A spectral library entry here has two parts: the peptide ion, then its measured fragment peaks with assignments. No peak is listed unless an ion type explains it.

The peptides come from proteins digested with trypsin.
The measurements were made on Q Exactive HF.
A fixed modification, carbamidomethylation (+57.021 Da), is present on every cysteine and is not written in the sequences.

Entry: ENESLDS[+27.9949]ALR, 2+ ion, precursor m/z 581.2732
m/z:84.0449 | ab:51 | label:E-H2O immonium
m/z:86.0970 | ab:91 | label:L/I immonium
m/z:102.0553 | ab:56 | label:a1
m/z:158.0923 | ab:7 | label:y1-NH3
m/z:173.1286 | ab:19 | label:internal SL-CO
m/z:175.1188 | ab:49 | label:y1
m/z:183.1130 | ab:8 | label:internal SL-H2O
m/z:199.0710 | ab:22 | label:internal ES-H2O
m/z:201.1228 | ab:9 | label:internal SL
m/z:216.0972 | ab:12 | label:a2
m/z:217.0815 | ab:4 | label:internal ES
m/z:226.0820 | ab:59 | label:b2-H2O
m/z:227.0656 | ab:9 | label:b2-NH3
m/z:244.0925 | ab:24 | label:b2
m/z:271.1755 | ab:8 | label:y2-NH3
m/z:288.2024 | ab:11 | label:y2
m/z:302.0973 | ab:10 | label:internal DS[+27.9949]A
m/z:355.1236 | ab:13 | label:b3-H2O
m/z:359.2399 | ab:53 | label:y3
m/z:474.2673 | ab:52 | label:y4
m/z:589.2942 | ab:100 | label:y5
m/z:702.3777 | ab:56 | label:y6
m/z:789.4092 | ab:75 | label:y7
m/z:918.4562 | ab:27 | label:y8
Match probability: 0.90

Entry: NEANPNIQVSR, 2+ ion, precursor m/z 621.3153
m/z:86.0969 | ab:31 | label:L/I immonium
m/z:87.0557 | ab:18 | label:a1
m/z:101.0713 | ab:9 | label:Q immonium
m/z:102.0552 | ab:12 | label:E immonium
m/z:175.1182 | ab:18 | label:y1
m/z:212.1023 | ab:11 | label:internal NP
m/z:216.0977 | ab:38 | label:a2
m/z:226.0819 | ab:18 | label:b2-H2O
m/z:227.0657 | ab:7 | label:b2-NH3
m/z:242.1483 | ab:10 | label:internal IQ
m/z:244.0923 | ab:86 | label:b2
m/z:262.1501 | ab:10 | label:y2
m/z:298.1027 | ab:8 | label:b3-NH3
m/z:315.1293 | ab:33 | label:b3
m/z:361.2175 | ab:8 | label:y3
m/z:407.2318 | ab:12 | label:y7^2
m/z:429.1724 | ab:3 | label:b4
m/z:489.2817 | ab:13 | label:y4
m/z:602.3595 | ab:10 | label:y5
m/z:716.4009 | ab:8 | label:y6
m/z:813.4566 | ab:100 | label:y7
m/z:927.4995 | ab:30 | label:y8
m/z:998.5332 | ab:32 | label:y9
Match probability: 0.99

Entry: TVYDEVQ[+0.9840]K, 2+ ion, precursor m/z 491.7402
m/z:72.0814 | ab:73 | label:V immonium
m/z:74.0607 | ab:9 | label:a1
m/z:84.0450 | ab:8 | label:E-H2O immonium
m/z:84.0815 | ab:9 | label:K-NH3 immonium
m/z:102.0557 | ab:9 | label:E immonium
m/z:129.1023 | ab:16 | label:y1-H2O
m/z:130.0864 | ab:8 | label:y1-NH3
m/z:136.0756 | ab:19 | label:Y immonium
m/z:147.1125 | ab:19 | label:y1
m/z:173.1283 | ab:100 | label:a2
m/z:183.1126 | ab:5 | label:b2-H2O
m/z:201.1232 | ab:39 | label:b2
m/z:229.1185 | ab:12 | label:internal EV
m/z:245.0766 | ab:3 | label:internal DE
m/z:251.1029 | ab:1 | label:internal YD-CO
m/z:258.1448 | ab:7 | label:y2-H2O
m/z:276.1551 | ab:8 | label:y2
m/z:279.0972 | ab:9 | label:internal YD
m/z:344.1432 | ab:3 | label:internal DEV
m/z:375.2235 | ab:5 | label:y3
m/z:408.1393 | ab:16 | label:internal YDE
m/z:479.2122 | ab:2 | label:b4
m/z:486.2548 | ab:3 | label:y4-H2O
m/z:504.2710 | ab:5 | label:y4
m/z:507.2071 | ab:3 | label:internal VYDE
m/z:619.2958 | ab:5 | label:y5
m/z:782.3548 | ab:12 | label:y6
Match probability: 0.99

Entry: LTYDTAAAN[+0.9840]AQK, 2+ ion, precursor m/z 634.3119
m/z:101.0715 | ab:7 | label:Q immonium
m/z:129.1021 | ab:21 | label:y1-H2O
m/z:130.0864 | ab:4 | label:y1-NH3
m/z:136.0756 | ab:100 | label:Y immonium
m/z:145.0970 | ab:3 | label:internal TA-CO
m/z:147.1126 | ab:21 | label:y1
m/z:155.0820 | ab:3 | label:internal TA-H2O
m/z:173.0928 | ab:3 | label:internal TA
m/z:187.1437 | ab:58 | label:a2
m/z:197.1283 | ab:15 | label:b2-H2O
m/z:199.0708 | ab:3 | label:internal DT-H2O
m/z:200.1024 | ab:5 | label:internal AQ
m/z:215.1392 | ab:39 | label:b2
m/z:217.0816 | ab:9 | label:internal DT
m/z:237.1229 | ab:29 | label:internal TY-CO
m/z:244.1298 | ab:5 | label:internal TAA
m/z:251.1027 | ab:4 | label:internal YD-CO
m/z:257.1605 | ab:5 | label:y2-H2O
m/z:258.1456 | ab:16 | label:y2-NH3
m/z:265.1176 | ab:3 | label:internal TY
m/z:270.1071 | ab:4 | label:internal DTA-H2O
m/z:275.1715 | ab:19 | label:y2
m/z:279.0960 | ab:11 | label:internal YD
m/z:288.1187 | ab:3 | label:internal DTA
m/z:346.2079 | ab:40 | label:y3
m/z:359.1554 | ab:4 | label:internal DTAA
m/z:360.1933 | ab:4 | label:b3-H2O
m/z:362.1325 | ab:5 | label:internal TYD-H2O
m/z:380.1450 | ab:20 | label:internal TYD
m/z:444.2096 | ab:5 | label:y4-NH3
m/z:461.2355 | ab:47 | label:y4
m/z:532.2720 | ab:35 | label:y5
m/z:603.3091 | ab:31 | label:y6
m/z:674.3441 | ab:22 | label:y7
m/z:775.4005 | ab:24 | label:y8
m/z:890.4175 | ab:25 | label:y9
m/z:1053.4889 | ab:16 | label:y10
Match probability: 0.99